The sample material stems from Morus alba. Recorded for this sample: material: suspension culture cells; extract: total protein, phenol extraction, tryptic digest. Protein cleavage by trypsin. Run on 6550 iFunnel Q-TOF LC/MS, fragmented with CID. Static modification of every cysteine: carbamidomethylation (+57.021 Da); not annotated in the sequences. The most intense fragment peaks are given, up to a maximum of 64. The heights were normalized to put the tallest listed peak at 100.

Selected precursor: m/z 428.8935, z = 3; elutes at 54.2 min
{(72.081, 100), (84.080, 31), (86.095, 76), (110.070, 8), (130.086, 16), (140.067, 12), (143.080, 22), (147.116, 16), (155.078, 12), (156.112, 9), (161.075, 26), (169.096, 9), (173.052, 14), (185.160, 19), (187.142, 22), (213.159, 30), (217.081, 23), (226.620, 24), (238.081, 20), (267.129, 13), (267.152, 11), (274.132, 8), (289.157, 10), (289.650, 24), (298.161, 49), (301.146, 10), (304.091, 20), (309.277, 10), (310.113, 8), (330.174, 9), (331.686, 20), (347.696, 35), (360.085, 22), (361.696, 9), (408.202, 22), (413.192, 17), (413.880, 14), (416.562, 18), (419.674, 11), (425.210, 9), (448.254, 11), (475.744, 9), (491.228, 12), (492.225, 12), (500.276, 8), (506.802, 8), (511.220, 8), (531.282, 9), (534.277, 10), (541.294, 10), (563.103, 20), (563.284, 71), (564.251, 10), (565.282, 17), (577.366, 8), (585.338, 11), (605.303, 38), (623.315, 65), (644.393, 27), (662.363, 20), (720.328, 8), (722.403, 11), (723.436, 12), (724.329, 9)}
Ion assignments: imm(V) = 72.081, imm(K-NH3) = 84.080, imm(L/I) = 86.095, imm(H) = 110.070, y1-NH3 = 130.086, int GHD = 310.113, y6^2 = 331.686, b7^2 = 361.696, y4 = 448.254, b5-H2O = 492.225, y5 = 563.284, b6-H2O = 605.303, b6 = 623.315, y6 = 662.363
Sequences that fit:
* LGHDSLVDGMLK [0.90]
Intensity explained: 38%; Backbone bonds with an ion: 3 of 11; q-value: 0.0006; Stretches of unproven order: L1-L6, G9-K12